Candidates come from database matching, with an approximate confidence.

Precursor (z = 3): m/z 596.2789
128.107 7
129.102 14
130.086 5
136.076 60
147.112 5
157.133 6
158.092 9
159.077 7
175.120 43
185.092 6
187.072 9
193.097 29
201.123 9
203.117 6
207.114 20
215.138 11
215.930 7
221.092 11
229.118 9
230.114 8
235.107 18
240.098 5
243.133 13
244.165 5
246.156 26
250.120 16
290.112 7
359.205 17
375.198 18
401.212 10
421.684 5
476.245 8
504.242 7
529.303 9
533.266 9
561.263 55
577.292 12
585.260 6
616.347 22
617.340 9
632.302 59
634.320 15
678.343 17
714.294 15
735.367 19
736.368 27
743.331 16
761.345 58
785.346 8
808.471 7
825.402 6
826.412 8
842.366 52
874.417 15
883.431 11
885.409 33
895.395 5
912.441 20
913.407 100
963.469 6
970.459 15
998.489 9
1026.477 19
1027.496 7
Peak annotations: 175.120 [y_1 +R]; 246.156 [y_2 +A]; 375.198 [y_3 +E]; 504.242 [y_4 +E]; 561.263 [y_5 +G]; 632.302 [y_6 +A]; 761.345 [y_7 +E]; 874.417 [y_8 +L]; 585.260 [b_4]; 714.294 [b_5 +E]; 785.346 [b_6 +A]; 842.366 [b_7 +G]; 421.684 [b_7++]; 913.407 [b_8 +A]; 1026.477 [b_9 +L]; 158.092 [y_1-NH3]; 743.331 [y_7-H2O]; 895.395 [b_8-H2O]; 885.409 [a_8]; 998.489 [a_9]; 159.077 [internal GE-CO]; 187.072 [internal GE]; 215.138 [internal LE-CO]; 243.133 [internal LE]
Hits:
  (ac)-RQEEEAGALEAGEEAR, 75%
  none of these, 25%

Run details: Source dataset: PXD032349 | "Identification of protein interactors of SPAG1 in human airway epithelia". Species of origin: Homo sapiens. For digestion, trypsin was used. Measured on Q Exactive HF (HCD).